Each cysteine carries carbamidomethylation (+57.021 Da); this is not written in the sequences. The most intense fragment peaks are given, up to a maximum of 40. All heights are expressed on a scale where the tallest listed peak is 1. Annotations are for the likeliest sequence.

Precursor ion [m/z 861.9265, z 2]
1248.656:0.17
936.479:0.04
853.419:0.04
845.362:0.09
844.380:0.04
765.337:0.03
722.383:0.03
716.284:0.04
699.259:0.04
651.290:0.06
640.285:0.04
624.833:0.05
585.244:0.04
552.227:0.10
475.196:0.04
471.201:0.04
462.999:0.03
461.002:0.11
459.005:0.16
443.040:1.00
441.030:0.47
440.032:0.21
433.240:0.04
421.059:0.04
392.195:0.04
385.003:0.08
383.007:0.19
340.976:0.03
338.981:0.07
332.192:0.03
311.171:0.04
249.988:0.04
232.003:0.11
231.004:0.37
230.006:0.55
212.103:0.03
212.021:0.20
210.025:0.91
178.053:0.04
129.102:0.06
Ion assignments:
  332.192 y3+ +NAK
  433.240 y4+ +T
  722.383 y7+ +AAF
  936.479 y9+ +DV
  1248.656 y12+ +PSK
  624.833 y12++
  475.196 b5+
  129.102 y1-H2O+
  853.419 precursor-NH3++
Candidate: GMTNAPSKDVAAFTNAK (prob. 0.80)
Precursor neutral mass: 1721.838 Da

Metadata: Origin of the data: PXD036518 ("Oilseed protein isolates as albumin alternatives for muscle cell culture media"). Sample conditions: organism: Brassica napus; material: rapeseed protein isolate; extract: alkaline extraction, acid precipitation, soluble at pH 7.2, ultrafiltration 3 kDa. The digest was prepared with trypsin. Fragmentation was carried out by HCD, with Orbitrap Exploris 480 as the instrument.